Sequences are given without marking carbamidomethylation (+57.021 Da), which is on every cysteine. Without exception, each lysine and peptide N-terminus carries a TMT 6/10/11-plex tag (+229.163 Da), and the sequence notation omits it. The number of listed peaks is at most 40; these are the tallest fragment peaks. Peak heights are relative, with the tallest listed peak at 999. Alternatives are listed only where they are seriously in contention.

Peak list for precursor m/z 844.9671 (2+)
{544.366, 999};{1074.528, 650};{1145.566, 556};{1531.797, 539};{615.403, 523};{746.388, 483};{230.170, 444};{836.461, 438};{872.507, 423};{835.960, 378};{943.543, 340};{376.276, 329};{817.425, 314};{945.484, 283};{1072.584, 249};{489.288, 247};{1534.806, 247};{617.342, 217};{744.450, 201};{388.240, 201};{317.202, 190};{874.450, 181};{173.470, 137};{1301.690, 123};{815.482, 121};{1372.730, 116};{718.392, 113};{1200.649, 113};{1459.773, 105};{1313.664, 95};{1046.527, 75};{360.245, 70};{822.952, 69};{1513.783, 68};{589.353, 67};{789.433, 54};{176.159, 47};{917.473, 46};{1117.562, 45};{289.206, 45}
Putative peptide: SATQEAGAEAPAK
Chance of being right: 99%
Mass error: +3.0 ppm | Bonds covered: 11 of 12 | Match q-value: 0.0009 | Neutral mass: 1687.920 Da | Residues whose order the peaks leave open: P11-A12
Assignments: 230.17 [cleaved tag]; 289.21 [a(1)]; 317.20 [b(1)]; 360.25 [a(2)]; 376.28 [y(1)]; 388.24 [b(2)]; 489.29 [b(3)]; 544.37 [y(3)]; 589.35 [a(4)]; 615.40 [y(4)]; 617.34 [b(4)]; 718.39 [a(5)]; 744.45 [y(5)]; 746.39 [b(5)]; 789.43 [a(6)]; 815.48 [y(6)]; 817.43 [b(6)]; 835.96 [parent-18^2]; 836.46 [parent-18^2 isotope]; 872.51 [y(7)]; 874.45 [b(7)]; 943.54 [y(8)]; 945.48 [b(8)]; 1046.53 [a(9)]; 1072.58 [y(9)]; 1074.53 [b(9)]; 1145.57 [b(10)]; 1200.65 [y(10)]; 1301.69 [y(11)]; 1313.66 [b(12)]; 1372.73 [y(12)]

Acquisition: Sample: Chlamydomonas reinhardtii. Recorded for this sample: material: extracellular vesicles from culture medium. Proteins were proteolysed with trypsin. Instrument: Orbitrap Fusion; fragmentation: HCD.